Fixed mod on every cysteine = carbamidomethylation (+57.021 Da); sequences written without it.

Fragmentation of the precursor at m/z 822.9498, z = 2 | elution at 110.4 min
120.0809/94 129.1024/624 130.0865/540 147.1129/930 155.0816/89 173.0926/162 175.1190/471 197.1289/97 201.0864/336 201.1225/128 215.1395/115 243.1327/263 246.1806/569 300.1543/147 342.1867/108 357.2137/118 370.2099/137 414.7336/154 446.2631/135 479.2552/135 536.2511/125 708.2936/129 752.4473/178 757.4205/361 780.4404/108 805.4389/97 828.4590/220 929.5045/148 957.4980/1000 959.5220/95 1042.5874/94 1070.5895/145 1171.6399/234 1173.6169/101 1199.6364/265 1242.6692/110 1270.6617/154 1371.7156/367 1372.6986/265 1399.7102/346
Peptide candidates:
#1 RGSILTEAELEAEVK, near certain
Modifications: none | Molecular formula: C70H121N19O26 | Explained intensity: 81% | Backbone bonds with an ion: 8 of 14 | From protein: Ion transport domain-containing protein (CHLRE_10g434600v5, A0A2K3DA34) | Position in protein: 1833-1847 | Residues the ladder does not order: R1-E7
Ion assignments:
120.0809/94 [?] 129.1024/624 [y1-H2O] 130.0865/540 [y1-NH3] 147.1129/930 [y1] 155.0816/89 [?] 173.0926/162 [int EA-CO] 175.1190/471 [?] 197.1289/97 [int LT-H2O] 201.0864/336 [int EA] 201.1225/128 [int SI] 215.1395/115 [int LT] 243.1327/263 [int EL] 246.1806/569 [y2] 300.1543/147 [int AEV] 342.1867/108 [?] 357.2137/118 [y3-H2O] 370.2099/137 [b7-H2O 2+] 414.7336/154 [b8 2+] 446.2631/135 [y4] 479.2552/135 [b9 2+] 536.2511/125 [?] 708.2936/129 [?] 752.4473/178 [?] 757.4205/361 [b7] 780.4404/108 [?] 805.4389/97 [?] 828.4590/220 [b8] 929.5045/148 [a9] 957.4980/1000 [b9] 959.5220/95 [?] 1042.5874/94 [a10] 1070.5895/145 [b10] 1171.6399/234 [a11] 1173.6169/101 [?] 1199.6364/265 [b11] 1242.6692/110 [a12] 1270.6617/154 [b12] 1371.7156/367 [a13] 1372.6986/265 [?] 1399.7102/346 [b13]

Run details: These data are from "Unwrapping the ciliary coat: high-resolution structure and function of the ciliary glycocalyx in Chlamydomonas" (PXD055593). The origin of the sample is Chlamydomonas reinhardtii. The sample: strain: M32; genotype: wild type; material: isolated cilia. Digestion was done with trypsin. The instrument was Q Exactive HF, and the fragmentation method was HCD.